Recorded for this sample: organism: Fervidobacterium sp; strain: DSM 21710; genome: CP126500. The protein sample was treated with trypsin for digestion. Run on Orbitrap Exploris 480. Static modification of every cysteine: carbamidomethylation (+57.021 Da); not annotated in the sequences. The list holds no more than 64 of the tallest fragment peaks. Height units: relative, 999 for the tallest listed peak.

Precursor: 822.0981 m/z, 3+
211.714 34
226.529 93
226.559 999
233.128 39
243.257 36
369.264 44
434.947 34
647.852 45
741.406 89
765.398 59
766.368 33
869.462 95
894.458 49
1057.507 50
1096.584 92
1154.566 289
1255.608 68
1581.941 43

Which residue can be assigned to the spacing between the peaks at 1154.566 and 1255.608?
The two peaks differ by 101.042; this matches threonine (T), residue mass 101.048.

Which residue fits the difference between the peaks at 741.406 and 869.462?
The spacing comes out at 128.056. That corresponds to glutamine (Q), residue mass 128.059.

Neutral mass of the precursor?
With 1.00728 as the proton mass, (m/z − 1.00728) × 3 = 2463.272 Da.

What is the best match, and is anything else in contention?
  RLVWADQLNITPYEYWLQR (99%)

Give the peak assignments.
{"765.398": "y5+", "894.458": "y6+", "1057.507": "y7+", "1154.566": "y8+", "1255.608": "y9+", "369.264": "b3+", "741.406": "b6+", "869.462": "b7+", "1096.584": "b9+"}